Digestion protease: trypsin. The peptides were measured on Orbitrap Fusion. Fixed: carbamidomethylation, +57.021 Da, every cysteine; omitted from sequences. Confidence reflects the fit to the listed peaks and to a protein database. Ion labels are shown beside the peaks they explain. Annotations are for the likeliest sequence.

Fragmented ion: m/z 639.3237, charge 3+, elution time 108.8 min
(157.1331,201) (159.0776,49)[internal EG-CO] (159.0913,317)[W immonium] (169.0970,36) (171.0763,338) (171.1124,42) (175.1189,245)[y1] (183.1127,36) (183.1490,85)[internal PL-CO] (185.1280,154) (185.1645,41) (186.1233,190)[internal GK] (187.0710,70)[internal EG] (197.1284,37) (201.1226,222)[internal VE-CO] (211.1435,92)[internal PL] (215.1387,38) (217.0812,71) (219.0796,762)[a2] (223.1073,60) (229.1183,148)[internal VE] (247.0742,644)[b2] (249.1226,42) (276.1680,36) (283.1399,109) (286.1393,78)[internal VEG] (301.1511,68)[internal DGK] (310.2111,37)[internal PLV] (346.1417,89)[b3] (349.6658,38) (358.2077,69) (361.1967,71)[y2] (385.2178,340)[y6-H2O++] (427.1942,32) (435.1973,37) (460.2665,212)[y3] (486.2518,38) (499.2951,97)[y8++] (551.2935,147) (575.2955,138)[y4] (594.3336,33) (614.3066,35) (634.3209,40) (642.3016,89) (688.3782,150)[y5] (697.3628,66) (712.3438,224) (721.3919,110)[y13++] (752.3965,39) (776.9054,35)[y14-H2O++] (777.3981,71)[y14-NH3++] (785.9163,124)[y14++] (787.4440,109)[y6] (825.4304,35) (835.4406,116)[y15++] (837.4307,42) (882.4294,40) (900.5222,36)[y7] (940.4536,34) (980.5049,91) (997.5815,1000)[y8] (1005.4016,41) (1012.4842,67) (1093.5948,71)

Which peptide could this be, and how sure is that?
1) DMVEGSDGKPLVLDVWR, very high

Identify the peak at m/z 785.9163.
m/z: 785.9163 | Ion: y14++ | Description: the last 14 residues (EGSDGKPLVLDVWR), charge 2+

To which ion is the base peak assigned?
For m/z 997.5815, the assignment is y8: the last 8 residues (PLVLDVWR), charge 1+.

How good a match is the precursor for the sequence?
Theoretical m/z 639.3243; mass error -0.9 ppm.

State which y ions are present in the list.
y1, y2, y3, y4, y5, y6, y7, y8, y13, y14 and y15.